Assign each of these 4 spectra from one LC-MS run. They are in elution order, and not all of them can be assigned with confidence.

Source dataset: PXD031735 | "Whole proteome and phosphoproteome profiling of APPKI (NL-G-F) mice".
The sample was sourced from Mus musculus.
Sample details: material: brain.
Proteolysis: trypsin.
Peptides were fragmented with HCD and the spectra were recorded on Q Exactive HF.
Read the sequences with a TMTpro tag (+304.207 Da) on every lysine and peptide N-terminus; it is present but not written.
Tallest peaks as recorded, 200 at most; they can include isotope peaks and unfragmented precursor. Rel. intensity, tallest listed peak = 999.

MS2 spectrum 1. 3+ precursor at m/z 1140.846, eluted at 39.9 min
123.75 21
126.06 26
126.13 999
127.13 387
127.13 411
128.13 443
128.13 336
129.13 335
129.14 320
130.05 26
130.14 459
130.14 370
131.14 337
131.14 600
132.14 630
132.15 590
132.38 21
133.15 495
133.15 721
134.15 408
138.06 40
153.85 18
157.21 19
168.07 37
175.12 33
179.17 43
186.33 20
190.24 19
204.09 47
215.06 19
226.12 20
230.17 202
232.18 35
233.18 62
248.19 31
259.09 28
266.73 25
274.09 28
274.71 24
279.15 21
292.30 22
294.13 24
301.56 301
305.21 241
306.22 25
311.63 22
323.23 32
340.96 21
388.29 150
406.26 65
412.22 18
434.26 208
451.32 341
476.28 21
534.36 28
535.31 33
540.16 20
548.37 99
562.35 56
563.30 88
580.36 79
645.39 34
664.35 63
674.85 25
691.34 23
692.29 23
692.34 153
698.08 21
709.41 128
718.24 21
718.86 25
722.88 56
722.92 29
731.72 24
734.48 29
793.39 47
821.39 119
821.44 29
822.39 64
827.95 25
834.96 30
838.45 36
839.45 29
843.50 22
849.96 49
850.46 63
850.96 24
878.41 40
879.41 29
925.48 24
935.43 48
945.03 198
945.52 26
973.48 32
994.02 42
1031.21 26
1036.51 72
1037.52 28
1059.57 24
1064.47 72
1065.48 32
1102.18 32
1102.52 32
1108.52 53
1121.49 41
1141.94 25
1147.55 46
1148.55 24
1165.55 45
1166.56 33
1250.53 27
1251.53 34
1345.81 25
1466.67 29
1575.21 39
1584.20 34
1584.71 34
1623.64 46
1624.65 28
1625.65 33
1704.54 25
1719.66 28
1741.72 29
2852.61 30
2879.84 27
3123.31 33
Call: EEEEGGEGEEEDTKES[Phospho]EEEEK via the M+1 peak
Reliability: 0.98
Chemical formula: C118[13C]21H219N26[15N]6O64P
Matched intensity: 78%
From protein: Neurofilament light polypeptide (Nefl, P08551)
Position in protein: 508-528
Species: Mus musculus
Matched peaks:
- 126.13: tag reporter
- 127.13: tag reporter
- 127.13: tag reporter
- 128.13: tag reporter
- 128.13: tag reporter
- 129.13: tag reporter
- 129.14: tag reporter
- 130.14: tag reporter
- 130.14: tag reporter
- 131.14: tag reporter
- 131.14: tag reporter
- 132.14: tag reporter
- 132.15: tag reporter
- 133.15: tag reporter
- 133.15: tag reporter
- 134.15: tag reporter
- 305.21: intact tag
- 306.22: intact tag iso1
- 406.26: a1
- 434.26: b1
- 451.32: y1
- 535.31: a2
- 562.35: y2-18
- 563.30: b2
- 580.36: y2
- 664.35: a3
- 692.34: b3
- 709.41: y3
- 793.39: a4
- 821.39: b4
- 822.39: b4 iso1
- 838.45: y4
- 839.45: y4 iso1
- 849.96: y9-98^2+
- 850.46: y9-98^2+ iso1
- 850.96: y9-98^2+ iso2
- 878.41: b5
- 879.41: b5 iso1
- 935.43: b6
- 1036.51: y6-98
- 1037.52: y6-98 iso1
- 1064.47: b7
- 1065.48: b7 iso1
- 1121.49: b8
- 1165.55: y7-98
- 1166.56: y7-98 iso1
- 1250.53: b9
- 1251.53: b9 iso1
- 1623.64: b12
- 1624.65: b12 iso1
- 1625.65: b12 iso2

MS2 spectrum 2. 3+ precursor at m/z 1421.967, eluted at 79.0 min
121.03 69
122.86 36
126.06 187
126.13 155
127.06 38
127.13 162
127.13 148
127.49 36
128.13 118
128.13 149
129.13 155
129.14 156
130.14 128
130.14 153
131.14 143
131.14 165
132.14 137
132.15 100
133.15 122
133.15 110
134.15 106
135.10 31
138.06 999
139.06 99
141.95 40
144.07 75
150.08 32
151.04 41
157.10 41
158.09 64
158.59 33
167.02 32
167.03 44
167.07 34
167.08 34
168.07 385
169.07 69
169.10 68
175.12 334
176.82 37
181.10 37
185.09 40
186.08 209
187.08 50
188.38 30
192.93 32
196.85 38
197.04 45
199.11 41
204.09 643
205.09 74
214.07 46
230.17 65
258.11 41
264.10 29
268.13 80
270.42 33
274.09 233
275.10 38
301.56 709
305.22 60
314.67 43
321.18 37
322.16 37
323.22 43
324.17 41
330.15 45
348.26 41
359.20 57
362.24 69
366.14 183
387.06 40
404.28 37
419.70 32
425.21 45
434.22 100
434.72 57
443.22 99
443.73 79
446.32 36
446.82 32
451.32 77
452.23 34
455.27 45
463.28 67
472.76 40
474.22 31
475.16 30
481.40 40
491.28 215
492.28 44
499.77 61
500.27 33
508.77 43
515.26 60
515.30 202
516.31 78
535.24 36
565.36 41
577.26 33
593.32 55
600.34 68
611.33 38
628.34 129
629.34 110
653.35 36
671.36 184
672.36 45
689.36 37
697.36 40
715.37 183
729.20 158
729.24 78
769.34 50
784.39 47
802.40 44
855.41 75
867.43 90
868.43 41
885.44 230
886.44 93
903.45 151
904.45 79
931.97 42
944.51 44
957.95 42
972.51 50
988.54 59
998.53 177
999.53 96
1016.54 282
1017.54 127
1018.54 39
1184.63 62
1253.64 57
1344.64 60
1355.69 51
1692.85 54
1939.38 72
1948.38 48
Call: GEHSSTLPAS[Phospho]TPSYTSGTSPTSLSSLEEDSDSS[Phospho]PSRR via the M+2 peak
Reliability: 0.40
Close rivals: GEHSSTLPAST[Phospho]PSYTSGTSPTSLSSLEEDSDS[Phospho]SPSRR via the M+2 peak - 0.10; GEHSSTLPASTPSYTSGTS[Phospho]PTSLSSLEEDSDS[Phospho]SPSRR via the M+2 peak - 0.05; GEHSSTLPAS[Phospho]TPSYTSGTSPTSLSSLEEDSDS[Phospho]SPSRR via the M+2 peak - 0.05
Localization is not certain.
Matched peaks, taking the likeliest candidate:
- 126.13: tag reporter
- 127.13: tag reporter
- 127.13: tag reporter
- 128.13: tag reporter
- 128.13: tag reporter
- 129.13: tag reporter
- 129.14: tag reporter
- 130.14: tag reporter
- 130.14: tag reporter
- 131.14: tag reporter
- 131.14: tag reporter
- 132.14: tag reporter
- 132.15: tag reporter
- 133.15: tag reporter
- 133.15: tag reporter
- 134.15: tag reporter
- 158.09: y1-17
- 175.12: y1
- 305.22: intact tag
- 314.67: b3^2+
- 362.24: b1
- 443.22: b6-18^2+
- 443.73: b6-18^2+ iso1
- 452.23: b6^2+
- 463.28: a2
- 491.28: b2
- 492.28: b2 iso1
- 499.77: b7-18^2+
- 500.27: b7-18^2+ iso1
- 508.77: b7^2+
- 515.30: y4
- 516.31: y4 iso1
- 600.34: a3
- 628.34: b3
- 629.34: b3 iso1
- 671.36: y6-98
- 672.36: y6-98 iso1
- 697.36: b4-18
- 715.37: b4
- 769.34: y6
- 784.39: b5-18
- 802.40: b5
- 885.44: b6-18
- 886.44: b6-18 iso1
- 903.45: b6
- 904.45: b6 iso1
- 988.54: a7
- 998.53: b7-18
- 999.53: b7-18 iso1
- 1016.54: b7
- 1017.54: b7 iso1
- 1018.54: b7 iso2
- 1184.63: b9
- 1253.64: b10-98

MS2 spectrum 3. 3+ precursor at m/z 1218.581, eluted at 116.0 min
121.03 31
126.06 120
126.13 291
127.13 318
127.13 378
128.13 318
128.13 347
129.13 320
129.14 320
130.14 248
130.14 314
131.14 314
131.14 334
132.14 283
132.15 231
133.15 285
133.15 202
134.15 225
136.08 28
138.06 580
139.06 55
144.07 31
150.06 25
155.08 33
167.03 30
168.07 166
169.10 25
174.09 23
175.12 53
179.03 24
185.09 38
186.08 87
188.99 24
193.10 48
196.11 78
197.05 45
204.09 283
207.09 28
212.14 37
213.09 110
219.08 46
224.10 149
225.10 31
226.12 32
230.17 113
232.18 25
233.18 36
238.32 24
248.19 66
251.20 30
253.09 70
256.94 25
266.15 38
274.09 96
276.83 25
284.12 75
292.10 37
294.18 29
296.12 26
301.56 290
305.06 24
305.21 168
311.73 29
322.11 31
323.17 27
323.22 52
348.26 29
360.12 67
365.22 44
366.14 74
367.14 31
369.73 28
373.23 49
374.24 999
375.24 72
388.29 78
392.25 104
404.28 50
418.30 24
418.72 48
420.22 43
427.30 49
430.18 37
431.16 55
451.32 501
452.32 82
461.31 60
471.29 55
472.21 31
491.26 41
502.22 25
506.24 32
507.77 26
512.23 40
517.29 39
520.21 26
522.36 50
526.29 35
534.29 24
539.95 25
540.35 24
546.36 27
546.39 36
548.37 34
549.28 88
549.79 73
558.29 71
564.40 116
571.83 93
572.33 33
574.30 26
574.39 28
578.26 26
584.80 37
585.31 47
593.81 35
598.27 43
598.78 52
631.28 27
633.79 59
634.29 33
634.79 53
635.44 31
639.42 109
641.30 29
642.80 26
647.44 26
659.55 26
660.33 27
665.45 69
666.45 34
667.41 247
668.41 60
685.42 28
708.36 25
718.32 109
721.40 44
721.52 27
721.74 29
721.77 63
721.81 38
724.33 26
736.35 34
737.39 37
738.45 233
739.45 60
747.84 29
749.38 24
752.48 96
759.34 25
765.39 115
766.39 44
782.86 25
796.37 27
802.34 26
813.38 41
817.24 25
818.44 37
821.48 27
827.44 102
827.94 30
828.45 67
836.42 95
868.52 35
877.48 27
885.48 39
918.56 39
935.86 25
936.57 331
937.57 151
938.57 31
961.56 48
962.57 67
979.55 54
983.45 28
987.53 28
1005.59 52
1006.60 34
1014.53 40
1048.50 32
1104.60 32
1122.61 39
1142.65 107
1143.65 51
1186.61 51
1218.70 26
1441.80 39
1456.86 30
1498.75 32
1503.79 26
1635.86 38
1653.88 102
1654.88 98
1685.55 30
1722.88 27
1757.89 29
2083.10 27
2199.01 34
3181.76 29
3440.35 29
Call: S[Phospho]PPVAM[Oxidation]ETASTGMAAVPDALDHS[Phospho]PSSTLK via the M+1 peak
Reliability: 0.99
Chemical formula: C137[13C]14H250N34[15N]4O57P2S2
Matched intensity: 52%
From protein: Reticulon-1 (Rtn1, Q8K0T0)
Position in protein: 70-98
Species: Mus musculus
Matched peaks:
- 126.13: tag reporter
- 127.13: tag reporter
- 127.13: tag reporter
- 128.13: tag reporter
- 128.13: tag reporter
- 129.13: tag reporter
- 129.14: tag reporter
- 130.14: tag reporter
- 130.14: tag reporter
- 131.14: tag reporter
- 131.14: tag reporter
- 132.14: tag reporter
- 132.15: tag reporter
- 133.15: tag reporter
- 133.15: tag reporter
- 134.15: tag reporter
- 284.12: internal-PDA
- 294.18: internal-PPV
- 305.21: intact tag
- 365.22: internal-PPVA
- 451.32: y1
- 452.32: y1 iso1
- 471.29: b2-98
- 472.21: b1
- 512.23: internal-PDALD
- 546.39: y2-18
- 564.40: y2
- 571.83: y8-98^2+
- 572.33: y8-98^2+ iso1
- 641.30: internal-PPVAM[Oxidation]E
- 647.44: y3-18
- 665.45: y3
- 666.45: y3 iso1
- 667.41: b4-98
- 668.41: b4-98 iso1
- 721.40: y11-98^2+
- 737.39: a4
- 738.45: b5-98
- 739.45: b5-98 iso1
- 752.48: y4
- 765.39: b4
- 766.39: b4 iso1
- 827.44: y13-98^2+
- 827.94: y13-98^2+ iso1
- 836.42: b5
- 885.48: b6-98
- 918.56: y6-18
- 936.57: y6
- 937.57: y6 iso1
- 938.57: y6 iso2
- 983.45: b6
- 1005.59: y7-98
- 1006.60: y7-98 iso1
- 1014.53: b7-98
- 1048.50: b7-64
- 1142.65: y8-98
- 1143.65: y8-98 iso1
- 1186.61: b9-98
- 1441.80: y11-98
- 1653.88: y13-98
- 1654.88: y13-98 iso1

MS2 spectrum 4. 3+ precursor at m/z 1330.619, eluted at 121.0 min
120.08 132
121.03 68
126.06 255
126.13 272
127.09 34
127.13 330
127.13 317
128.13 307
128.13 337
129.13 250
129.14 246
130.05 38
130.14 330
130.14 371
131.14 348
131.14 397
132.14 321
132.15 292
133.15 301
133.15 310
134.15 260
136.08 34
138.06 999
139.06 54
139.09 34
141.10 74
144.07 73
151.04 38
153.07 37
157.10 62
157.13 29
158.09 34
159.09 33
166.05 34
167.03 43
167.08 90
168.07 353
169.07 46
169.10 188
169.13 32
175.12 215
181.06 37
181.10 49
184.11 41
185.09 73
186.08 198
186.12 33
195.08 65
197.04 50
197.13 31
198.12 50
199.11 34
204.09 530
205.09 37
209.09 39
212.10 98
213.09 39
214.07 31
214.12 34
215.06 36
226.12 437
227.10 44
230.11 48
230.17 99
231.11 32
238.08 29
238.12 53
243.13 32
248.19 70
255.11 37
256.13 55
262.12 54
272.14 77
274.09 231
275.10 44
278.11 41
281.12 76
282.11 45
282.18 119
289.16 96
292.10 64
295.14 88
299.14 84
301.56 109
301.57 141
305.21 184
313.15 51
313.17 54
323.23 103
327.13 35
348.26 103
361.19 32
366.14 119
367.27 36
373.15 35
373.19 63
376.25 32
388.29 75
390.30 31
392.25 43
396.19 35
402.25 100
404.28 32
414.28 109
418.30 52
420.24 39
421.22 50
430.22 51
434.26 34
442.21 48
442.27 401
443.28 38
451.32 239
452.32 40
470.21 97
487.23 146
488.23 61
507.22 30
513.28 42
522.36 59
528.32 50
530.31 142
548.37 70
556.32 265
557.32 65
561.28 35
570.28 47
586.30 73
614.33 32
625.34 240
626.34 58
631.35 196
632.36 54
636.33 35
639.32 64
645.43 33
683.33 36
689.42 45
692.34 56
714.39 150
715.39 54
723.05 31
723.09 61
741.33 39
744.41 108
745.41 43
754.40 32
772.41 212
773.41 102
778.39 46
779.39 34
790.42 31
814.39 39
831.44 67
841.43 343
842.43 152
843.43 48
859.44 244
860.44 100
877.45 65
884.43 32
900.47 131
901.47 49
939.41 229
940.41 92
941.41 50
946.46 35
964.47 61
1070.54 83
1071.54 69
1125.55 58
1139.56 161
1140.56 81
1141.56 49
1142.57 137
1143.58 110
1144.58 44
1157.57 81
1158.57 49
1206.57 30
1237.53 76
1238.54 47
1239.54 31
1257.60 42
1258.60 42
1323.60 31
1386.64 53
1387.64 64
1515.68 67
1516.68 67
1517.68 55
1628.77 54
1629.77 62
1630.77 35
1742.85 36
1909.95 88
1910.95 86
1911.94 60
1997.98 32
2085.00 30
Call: HNS[Phospho]FSPNSPQFNVSSPALLEEDNQWM[Oxidation]TQINR via the M+2 peak
Reliability: 0.80
Close rivals: HNSFS[Phospho]PNSPQFNVSSPALLEEDNQWM[Oxidation]TQINR via the M+2 peak - 0.10
Localization is not certain.
From protein: N-terminal EF-hand calcium-binding protein 1 (Necab1, Q8BG18)
Position in protein: 190-220
Species: Mus musculus
Matched peaks, taking the likeliest candidate:
- 120.08: F immonium
- 126.13: tag reporter
- 127.13: tag reporter
- 127.13: tag reporter
- 128.13: tag reporter
- 128.13: tag reporter
- 129.13: tag reporter
- 129.14: tag reporter
- 130.14: tag reporter
- 130.14: tag reporter
- 131.14: tag reporter
- 131.14: tag reporter
- 132.14: tag reporter
- 132.15: tag reporter
- 133.15: tag reporter
- 133.15: tag reporter
- 134.15: tag reporter
- 158.09: y1-17
- 159.09: W immonium
- 175.12: y1
- 238.12: internal-SPA-18
- 256.13: internal-SPA
- 272.14: y2-17
- 281.12: internal-SPN-18
- 282.18: internal-PAL
- 289.16: y2
- 295.14: internal-SPQ-18
- 299.14: internal-SPN
- 305.21: intact tag
- 313.15: internal-SPQ
- 313.17: b3-98^2+
- 361.19: internal-FNV
- 373.19: internal-PQF
- 396.19: internal-PNSP
- 402.25: y3
- 414.28: a1
- 430.22: b5-98^2+
- 442.27: b1
- 443.28: b1 iso1
- 470.21: b5-18^2+
- 487.23: internal-PQFN
- 488.23: internal-PQFN iso1
- 513.28: y4-17
- 528.32: a2
- 530.31: y4
- 556.32: b2
- 557.32: b2 iso1
- 586.30: internal-PQFNV
- 614.33: y5-17
- 625.34: b3-98
- 626.34: b3-98 iso1
- 631.35: y5
- 632.36: y5 iso1
- 714.39: y6-64
- 715.39: y6-64 iso1
- 772.41: b4-98
- 773.41: b4-98 iso1
- 778.39: y6
- 779.39: y6 iso1
- 859.44: b5-98
- 860.44: b5-98 iso1
- 900.47: y7-64
- 901.47: y7-64 iso1
- 939.41: b5-18
- 940.41: b5-18 iso1
- 941.41: b5-18 iso2
- 946.46: y7-18
- 964.47: y7
- 1070.54: b7-98
- 1071.54: b7-98 iso1
- 1142.57: y9-64
- 1143.58: y9-64 iso1
- 1144.58: y9-64 iso2
- 1157.57: b8-98
- 1158.57: b8-98 iso1
- 1206.57: y9
- 1237.53: b8-18
- 1238.54: b8-18 iso1
- 1239.54: b8-18 iso2
- 1257.60: y10-64
- 1258.60: y10-64 iso1
- 1386.64: y11-64
- 1387.64: y11-64 iso1
- 1515.68: y12-64
- 1516.68: y12-64 iso1
- 1517.68: y12-64 iso2
- 1628.77: y13-64
- 1629.77: y13-64 iso1
- 1630.77: y13-64 iso2
- 1742.85: b13-98
- 1909.95: y16-64
- 1910.95: y16-64 iso1
- 1911.94: y16-64 iso2
- 2085.00: b17-98